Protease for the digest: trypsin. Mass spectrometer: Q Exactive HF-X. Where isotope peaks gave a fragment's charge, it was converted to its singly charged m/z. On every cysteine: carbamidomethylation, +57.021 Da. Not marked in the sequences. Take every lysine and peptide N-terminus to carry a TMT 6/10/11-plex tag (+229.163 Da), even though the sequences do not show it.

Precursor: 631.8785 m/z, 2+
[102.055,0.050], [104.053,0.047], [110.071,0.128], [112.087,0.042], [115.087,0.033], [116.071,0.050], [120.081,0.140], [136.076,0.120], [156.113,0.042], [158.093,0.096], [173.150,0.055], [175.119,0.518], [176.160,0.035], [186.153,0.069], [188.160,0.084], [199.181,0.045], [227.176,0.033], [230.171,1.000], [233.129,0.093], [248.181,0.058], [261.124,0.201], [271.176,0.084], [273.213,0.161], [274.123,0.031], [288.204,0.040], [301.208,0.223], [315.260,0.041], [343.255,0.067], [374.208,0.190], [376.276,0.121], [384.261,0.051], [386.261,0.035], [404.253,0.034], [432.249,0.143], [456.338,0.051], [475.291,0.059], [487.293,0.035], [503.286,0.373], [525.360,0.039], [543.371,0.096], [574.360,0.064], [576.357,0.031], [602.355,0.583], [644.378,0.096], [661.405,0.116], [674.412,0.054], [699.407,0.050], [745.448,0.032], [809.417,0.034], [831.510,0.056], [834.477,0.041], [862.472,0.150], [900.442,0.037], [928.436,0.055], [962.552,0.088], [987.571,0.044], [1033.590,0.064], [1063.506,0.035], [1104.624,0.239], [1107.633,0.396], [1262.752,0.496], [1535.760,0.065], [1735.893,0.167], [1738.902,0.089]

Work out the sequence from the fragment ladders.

Neutral mass 1261.742 Da (precursor m/z 631.8785, 2+).

y series, read from the C-terminus, beginning at water plus a proton (19.018):
y1 175.119: +156.101 = R
y2 288.204: +113.085 = L/I
y 661.405: +373.201 = a gap, not read here
y 831.510: +170.105 = possibly A + V, or G + L/I (order not shown)
y 962.552: +131.042 = M
Gap from the last y ion to MH+: 300.20 = A with the terminal +229.16

Starting from a proton (1.007), the b series reads from the N-terminus:
b1 301.208: +300.201 = A with the terminal +229.16
b2 432.249: +131.041 = M
b3 503.286: +71.037 = A
b4 602.355: +99.069 = V
b5 699.407: +97.052 = P
b6 862.472: +163.065 = Y
Remainder from the last b ion to MH+ minus water: 382.27 = a gap, not read here

b 862.472 plus y 288.204 differs from the neutral mass plus two protons by 113.08 = L/I

Sequence matched: AMAVPYLLR (theoretical mass 1261.742 Da). The masses do not tell L from I, so that choice is not read from the ladders.

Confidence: 0.99
Peak identities:
intact tag	230.171
b4	602.355
y1	175.119
precursor	1262.752
b3	503.286
b1	301.208
PYL internal	374.208
a1	273.213
b6	862.472
b2	432.249
imm. Y	136.076
y5	661.405
y1-NH3	158.093
y5-NH3	644.378
y8	962.552
y2-NH3	271.176
a4	574.360
a3	475.291
y7	831.510
y3-NH3	384.261
b5	699.407
imm. M	104.053
imm. R-NH3	112.087
a6	834.477
y2	288.204
PYLL internal	487.293
a2	404.253